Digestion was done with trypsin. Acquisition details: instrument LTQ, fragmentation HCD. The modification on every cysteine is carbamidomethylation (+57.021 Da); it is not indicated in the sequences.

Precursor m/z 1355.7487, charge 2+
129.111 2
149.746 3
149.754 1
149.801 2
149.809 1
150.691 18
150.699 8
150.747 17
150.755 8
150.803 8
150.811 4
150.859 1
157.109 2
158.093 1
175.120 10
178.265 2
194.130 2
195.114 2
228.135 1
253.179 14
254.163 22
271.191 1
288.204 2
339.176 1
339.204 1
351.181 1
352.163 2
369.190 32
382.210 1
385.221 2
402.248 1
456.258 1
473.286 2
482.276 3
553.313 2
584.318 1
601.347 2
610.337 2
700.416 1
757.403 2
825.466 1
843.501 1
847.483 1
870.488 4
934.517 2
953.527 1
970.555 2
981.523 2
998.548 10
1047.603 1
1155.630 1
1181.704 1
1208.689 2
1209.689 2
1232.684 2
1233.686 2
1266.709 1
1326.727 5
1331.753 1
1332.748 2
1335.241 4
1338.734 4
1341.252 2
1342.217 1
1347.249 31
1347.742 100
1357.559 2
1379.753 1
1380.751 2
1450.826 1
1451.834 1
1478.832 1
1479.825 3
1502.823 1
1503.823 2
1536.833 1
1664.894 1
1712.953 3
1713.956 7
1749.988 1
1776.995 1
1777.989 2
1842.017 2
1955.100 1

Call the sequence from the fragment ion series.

The neutral mass of the precursor (m/z 1355.7487, 2+) is 2709.483 Da.

Stepping through the y ions from the C-terminus, beginning from water plus a proton (19.018):
y1 175.120: +156.102 = R
y2 288.204: +113.084 = L/I
y3 402.248: +114.044 = N
y4 473.286: +71.038 = A
y5 601.347: +128.061 = Q
y6 700.416: +99.069 = V
y7 847.483: +147.067 = F
y8 934.517: +87.034 = S
y9 1047.603: +113.086 = L/I
y11 1232.684: +185.081 = a mass that would fit A + N, or G + Q
y12 1331.753: +99.069 = V
y14 1502.823: +171.070 = a mass that would fit G + N
y16 1712.953: +210.130 = a mass that would fit L/I + P
Delta mass, final y ion to intact peptide (MH+): 997.54 = an open gap

b ions, from the N-terminus, starting at a proton (1.007):
b2 254.163: +253.156 = a mass that would fit P + R
b3 369.190: +115.027 = D
b4 482.276: +113.086 = L/I
b5 553.313: +71.037 = A
b6 610.337: +57.024 = G
b7 757.403: +147.066 = F
b8 870.488: +113.085 = L/I
b9 998.548: +128.060 = Q
b11 1208.689: +210.141 = a mass that would fit L/I + P
b13 1379.753: +171.064 = a mass that would fit G + N
b14 1478.832: +99.079 = V
b 1776.995: +298.163 = an open gap

The steps fix <253.156>DLAGFLQ<210.141><171.064>V<185.081>LSFVQANLR, where a mass stands for residues that they leave open. Each L may be isoleucine.

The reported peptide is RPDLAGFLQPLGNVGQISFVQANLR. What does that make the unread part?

RP weighs 253.154, for the gap of 253.156.
PL weighs 210.137, for the gap of 210.141.
GN weighs 171.064, for the gap of 171.064.
GQ weighs 185.080, for the gap of 185.081.
The whole peptide comes to 2709.471 Da, against 2709.483 measured.

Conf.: almost certain
Peak identities: 175.12 = y1+ +R | 288.20 = y2+ +L | 402.25 = y3+ +N | 473.29 = y4+ +A | 601.35 = y5+ +Q | 700.42 = y6+ +V | 847.48 = y7+ +F | 934.52 = y8+ +S | 1047.60 = y9+ +I | 1232.68 = y11+ +GQ | 1331.75 = y12+ +V | 1502.82 = y14+ +GN | 1712.95 = y16+ +PL | 254.16 = b2+ +RP | 369.19 = b3+ +D | 482.28 = b4+ +L | 553.31 = b5+ +A | 610.34 = b6+ +G | 757.40 = b7+ +F | 870.49 = b8+ +L | 998.55 = b9+ +Q | 1208.69 = b11+ +PL | 1379.75 = b13+ +GN | 1478.83 = b14+ +V | 1777.00 = b17+ +GQI | 157.11 = y1-H2O+ | 158.09 = y1-NH3+ | 385.22 = y3-NH3+ | 456.26 = y4-NH3+ | 584.32 = y5-NH3+ | 351.18 = b3-H2O+ | 352.16 = b3-NH3+ | 981.52 = b9-NH3+ | 970.56 = a9+ | 1450.83 = a14+ | 1347.25 = precursor-NH3++ | 339.20 = internal LQP | 382.21 = internal PLGN | 1209.69 = b11+ M+1 | 1233.69 = y11+ M+1 | 1332.75 = y12+ M+1 | 1451.83 = a14+ M+1 | 1777.99 = b17+ M+1